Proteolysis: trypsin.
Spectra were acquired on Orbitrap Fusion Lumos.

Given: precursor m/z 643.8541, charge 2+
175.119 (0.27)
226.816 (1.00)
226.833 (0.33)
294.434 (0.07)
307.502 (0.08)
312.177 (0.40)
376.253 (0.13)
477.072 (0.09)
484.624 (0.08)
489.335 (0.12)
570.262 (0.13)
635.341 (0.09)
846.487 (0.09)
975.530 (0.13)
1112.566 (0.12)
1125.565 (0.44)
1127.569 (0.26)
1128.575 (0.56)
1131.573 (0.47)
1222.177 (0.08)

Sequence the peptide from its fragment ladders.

A neutral mass of 1285.694 Da follows from the precursor at m/z 643.8541 with charge 2+.

y ladder, read from the C-terminal end, beginning with water plus a proton (19.018):
y1 175.119: +156.101 = R
y2 312.177: +137.058 = H
y4 570.262: +258.085 = a gap consistent with E + E
MH+ exceeds the last y ion by 716.44, corresponding to a gap, not read here

Reading from the N-terminal end, the b series starts at a proton (1.007):
b1 376.253: +375.246 = A with the terminal +304.21
b2 489.335: +113.082 = L/I
b 846.487: +357.152 = a gap, not read here
b 975.530: +129.043 = E
From the last b ion up to MH+ less water: 293.16 = tentatively H + R, order unknown

Between the cleavages of b 489.335 and y 570.262, by the precursor mass: 228.11 = tentatively D + L/I, or E + V, or M + P, order unknown
Between the cleavages of b 846.487 and y 570.262, by the precursor mass: 129.04 = E

So far the sequence reads (tmtpro)-AL{228.11}EEHR, with masses in place of the unread parts. L stands for leucine or isoleucine, which have the same mass.

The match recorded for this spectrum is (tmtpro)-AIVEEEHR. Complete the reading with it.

228.11: VE, 228.111 by calculation
Calculated mass 1285.695 Da; observed 1285.694 Da.

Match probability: 0.99
Peak identities: 175.119 is y1, 312.177 is y2, 376.253 is b1, 489.335 is b2, 570.262 is y4, 635.341 is precursor-NH3++, 846.487 is b5, 975.530 is b6